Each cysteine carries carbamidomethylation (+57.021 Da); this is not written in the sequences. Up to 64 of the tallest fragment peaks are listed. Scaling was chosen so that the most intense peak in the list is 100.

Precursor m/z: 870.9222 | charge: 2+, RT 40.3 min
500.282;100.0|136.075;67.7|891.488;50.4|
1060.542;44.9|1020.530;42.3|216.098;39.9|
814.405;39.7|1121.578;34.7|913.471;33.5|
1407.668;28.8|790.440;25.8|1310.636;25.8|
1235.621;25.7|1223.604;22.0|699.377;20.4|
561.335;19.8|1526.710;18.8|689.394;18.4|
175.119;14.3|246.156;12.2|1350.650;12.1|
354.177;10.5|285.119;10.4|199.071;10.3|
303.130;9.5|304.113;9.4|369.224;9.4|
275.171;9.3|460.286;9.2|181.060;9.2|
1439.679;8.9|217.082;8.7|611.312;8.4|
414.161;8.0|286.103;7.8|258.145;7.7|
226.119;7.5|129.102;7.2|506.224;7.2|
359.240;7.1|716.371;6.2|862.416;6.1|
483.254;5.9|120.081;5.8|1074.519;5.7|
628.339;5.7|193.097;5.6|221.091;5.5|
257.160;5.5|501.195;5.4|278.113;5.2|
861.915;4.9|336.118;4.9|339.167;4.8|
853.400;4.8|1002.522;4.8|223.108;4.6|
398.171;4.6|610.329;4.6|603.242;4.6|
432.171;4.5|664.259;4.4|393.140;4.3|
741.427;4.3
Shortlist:
1. LGYGDNTETTQTTLAR - very high
Modified residues: none
Calculated monoisotopic mass: 1739.8326 Da
Precursor mass error: -1.6 ppm
Intensity explained: 43%
Backbone bonds with an ion: 13 of 15
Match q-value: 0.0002
Neutral mass: 1739.830 Da
Residues the ladder does not order: L1-Y3
Interpreted peaks: 136.08 (Y immonium); 891.49 (y8); 1020.53 (y9); 1121.58 (y10); 1407.67 (y13); 790.44 (y7); 1235.62 (y11); 561.34 (y5); 689.39 (y6); 175.12 (y1); 246.16 (y2); 1350.65 (y12); 460.29 (y4); 506.22 (b5); 359.24 (y3); 862.42 (prec-NH3(2+)); 193.10 (internal GY-CO); 221.09 (internal GY); 278.11 (internal GYG); 861.92 (prec-H2O(2+)); 336.12 (internal YGD); 1002.52 (y9-H2O); 603.24 (b6-NH3); 393.14 (internal GYGD)
Apparently also in the isolation window: SQSESYFVDAQPQQK, charge 2, m/z 871.40; its peaks: 216.10 (b2); 275.17 (y2); 303.13 (b3); 432.17 (b4); 500.28 (y4); 628.34 (y5); 699.38 (y6); 814.41 (y7); 913.47 (y8); 1060.54 (y9); 1223.60 (y10); 1310.64 (y11); 1439.68 (y12); 1526.71 (y13)

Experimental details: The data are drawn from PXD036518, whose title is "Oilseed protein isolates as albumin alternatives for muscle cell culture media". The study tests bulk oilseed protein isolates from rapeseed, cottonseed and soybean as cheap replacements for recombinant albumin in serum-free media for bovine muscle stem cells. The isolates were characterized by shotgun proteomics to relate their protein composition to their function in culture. Recorded for this sample: organism: Glycine max; material: soybean protein isolate; extract: alkaline extraction, acid precipitation, soluble at pH 7.2, ultrafiltration 3 kDa. Proteins were subjected to digestion with trypsin. Instrument = Orbitrap Exploris 480; fragmentation = HCD.